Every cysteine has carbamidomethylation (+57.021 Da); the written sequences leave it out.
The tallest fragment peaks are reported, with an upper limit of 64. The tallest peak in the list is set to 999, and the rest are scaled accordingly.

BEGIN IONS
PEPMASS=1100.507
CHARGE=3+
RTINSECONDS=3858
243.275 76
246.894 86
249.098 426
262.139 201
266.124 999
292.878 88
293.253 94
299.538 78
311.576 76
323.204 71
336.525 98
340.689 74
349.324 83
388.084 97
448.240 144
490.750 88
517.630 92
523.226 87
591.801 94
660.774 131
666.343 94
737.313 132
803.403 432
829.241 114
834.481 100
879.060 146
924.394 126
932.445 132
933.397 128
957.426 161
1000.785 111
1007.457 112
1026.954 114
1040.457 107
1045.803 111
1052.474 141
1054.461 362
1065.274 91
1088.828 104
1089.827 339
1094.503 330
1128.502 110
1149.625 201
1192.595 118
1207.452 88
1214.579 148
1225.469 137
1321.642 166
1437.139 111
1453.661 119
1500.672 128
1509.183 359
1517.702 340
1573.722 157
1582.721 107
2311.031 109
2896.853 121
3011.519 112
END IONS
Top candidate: HQQEEENEGGSILSGFTLEFLEHAFSVDK plus a sodium ion in place of a proton (+21.982 Da), site not determined
Match probability: 0.40
Runners-up: something unlisted (confidence 0.60)
Precursor neutral mass: 3298.499 Da
Fragment matches:
- 249.10: b2-NH3
- 262.14: y2
- 266.12: b2
- 448.24: y4
- 523.23: b4
- 666.34: y6
- 737.31: b13^2+
- 803.40: y7
- 924.39: b17-H2O^2+
- 932.45: y8
- 933.40: b17^2+
- 1054.46: b19^2+
- 1094.50: p-H2O^3+
- 1192.60: y10
- 1321.64: y11
- 1453.66: y26^2+
- 1509.18: y27-NH3^2+
- 1517.70: y27^2+

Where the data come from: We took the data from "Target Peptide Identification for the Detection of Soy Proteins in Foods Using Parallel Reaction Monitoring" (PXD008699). Species sampled: Glycine max. Conditions of this sample: material: seed (soy ingredient); extract: Tris-HCl urea DTT PVPP buffer, tryptic digest. Digestion protease: trypsin. Which instrument and fragmentation? Q Exactive and HCD.